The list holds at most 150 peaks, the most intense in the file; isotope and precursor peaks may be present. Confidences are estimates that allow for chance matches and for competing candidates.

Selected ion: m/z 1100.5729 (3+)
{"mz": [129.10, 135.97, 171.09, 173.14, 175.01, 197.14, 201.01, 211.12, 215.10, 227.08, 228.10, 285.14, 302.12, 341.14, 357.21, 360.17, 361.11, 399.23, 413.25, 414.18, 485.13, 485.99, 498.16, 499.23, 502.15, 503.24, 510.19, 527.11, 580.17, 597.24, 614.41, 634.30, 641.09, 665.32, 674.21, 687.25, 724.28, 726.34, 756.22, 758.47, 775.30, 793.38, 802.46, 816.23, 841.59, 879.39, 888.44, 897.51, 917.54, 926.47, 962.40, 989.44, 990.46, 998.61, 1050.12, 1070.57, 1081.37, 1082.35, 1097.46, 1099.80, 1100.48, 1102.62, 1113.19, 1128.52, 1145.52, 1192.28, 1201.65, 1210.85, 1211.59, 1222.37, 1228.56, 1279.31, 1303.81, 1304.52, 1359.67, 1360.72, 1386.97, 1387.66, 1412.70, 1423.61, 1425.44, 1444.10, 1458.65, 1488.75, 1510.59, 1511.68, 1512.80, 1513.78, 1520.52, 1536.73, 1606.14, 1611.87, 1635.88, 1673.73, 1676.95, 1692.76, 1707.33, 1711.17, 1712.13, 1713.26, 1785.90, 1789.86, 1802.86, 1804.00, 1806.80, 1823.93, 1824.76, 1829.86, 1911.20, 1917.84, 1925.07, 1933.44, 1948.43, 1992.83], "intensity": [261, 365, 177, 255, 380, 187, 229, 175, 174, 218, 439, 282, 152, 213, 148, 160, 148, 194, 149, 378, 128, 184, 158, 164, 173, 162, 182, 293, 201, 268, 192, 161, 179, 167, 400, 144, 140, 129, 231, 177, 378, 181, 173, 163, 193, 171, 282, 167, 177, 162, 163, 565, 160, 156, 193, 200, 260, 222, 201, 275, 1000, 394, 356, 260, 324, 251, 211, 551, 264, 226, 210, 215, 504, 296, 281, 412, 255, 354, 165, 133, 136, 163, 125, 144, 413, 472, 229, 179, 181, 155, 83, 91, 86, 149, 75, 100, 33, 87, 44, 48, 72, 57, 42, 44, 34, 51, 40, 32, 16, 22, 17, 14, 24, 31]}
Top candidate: VQGEIPENADLKTLVGN[Deamidated]GYVVITITPSEGER [probable]
Modified residues: deamidation on N17; Calculated mass: 3298.6933 Da; Precursor error: +1.1 ppm; Share of listed intensity explained: 26%; Precursor neutral mass: 3298.697 Da; Order taken from the database: V1-Q2, P6-V15, N17-V20, P26-E28, G29-E30
Explained peaks:
y1 +R	175.01
y3 +GE	361.11
y6 +PSE	674.21
y7 +T	775.30
y8 +I	888.44
y9 +T	989.44
y10 +I	1102.62
y11 +V	1201.65
y15	1635.88
y16 +G	1692.76
y26++	1387.66
y27++ +I	1444.10
y29++ +GE	1536.73
b2 +VQ	228.10
b3 +G	285.14
b4 +E	414.18
b20++	1050.12
b5-NH3	510.19
a5	499.23
b5 or b10++	527.11
imm Y	135.97
y9 M+1	990.46

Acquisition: The digesting enzyme was trypsin. Which instrument and fragmentation? Orbitrap Fusion and HCD. The fragment scans are low resolution (about ±0.5 m/z).